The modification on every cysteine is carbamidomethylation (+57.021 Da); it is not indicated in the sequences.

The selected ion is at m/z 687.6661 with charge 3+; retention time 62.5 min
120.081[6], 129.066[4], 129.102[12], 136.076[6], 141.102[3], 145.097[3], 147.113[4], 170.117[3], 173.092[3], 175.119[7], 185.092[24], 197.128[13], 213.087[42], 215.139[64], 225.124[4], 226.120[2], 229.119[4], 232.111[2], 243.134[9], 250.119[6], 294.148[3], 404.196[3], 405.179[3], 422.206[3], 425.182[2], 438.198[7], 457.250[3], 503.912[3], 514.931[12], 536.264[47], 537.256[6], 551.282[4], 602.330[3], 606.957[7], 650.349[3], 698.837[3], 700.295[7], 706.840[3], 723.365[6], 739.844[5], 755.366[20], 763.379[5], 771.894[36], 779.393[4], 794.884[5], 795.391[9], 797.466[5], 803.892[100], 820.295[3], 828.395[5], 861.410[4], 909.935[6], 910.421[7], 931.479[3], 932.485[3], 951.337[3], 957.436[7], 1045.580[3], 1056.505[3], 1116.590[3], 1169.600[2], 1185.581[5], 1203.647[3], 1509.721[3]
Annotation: y1 +K 147.113, y2 +M[+15.9949] 294.148, y3 +Q 422.206, y5 +YD 700.295, y6 +K 828.395, y7 +E 957.436, y8 +V 1056.505, y9 +L 1169.600, y11^2 +QD 706.840, y12 +P 1509.721, y12^2 755.366, y13^2 +P 803.892, y14^2 +D 861.410, y15^2 +P 909.935, y15^3 606.957, b2 +EI 243.134, y1-18 129.102, y3-18 404.196, y3-17 405.179, y12-64^2 723.365, y13-64^2 771.894, y13-18^2 794.884, b2-18 225.124, a2 215.139, PD-28 internal 185.092, PD internal 213.087, PQ internal 226.120, DL internal 229.119, DPPQ internal 438.198, PPQDL internal 551.282, PPQDLV internal 650.349, Y immonium 136.076, y13-18^2 iso1 795.391
Match: EIPDPPQDLVEKYDQM[+15.9949]K (0.99)
Modifications: oxidation on M16
Elemental formula: C90H141N21O32S
Calculated mass: 2059.9772 Da
Mass error: -0.4 ppm
Backbone bonds with an ion: 13 of 16
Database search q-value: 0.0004
Protein: Apolipoprotein A-II (apoa2, A0A8P4KSP4)
Protein positions: 21-37
Taxon: Dicentrarchus labrax
Peptide ends: one end was not made by the enzyme

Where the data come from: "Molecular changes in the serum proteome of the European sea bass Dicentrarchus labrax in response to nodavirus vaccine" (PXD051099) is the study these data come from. The sample analysed here came from Dicentrarchus labrax. The study characterises the serum proteome of European sea bass by shotgun proteomics and compares serum from fish vaccinated against red-spotted grouper nervous necrosis nodavirus (RGNNV) with serum from unvaccinated fish. Recorded for this sample: material: blood serum. Protein digestion was performed with trypsin. Mass spectrometer used: Orbitrap Exploris 480.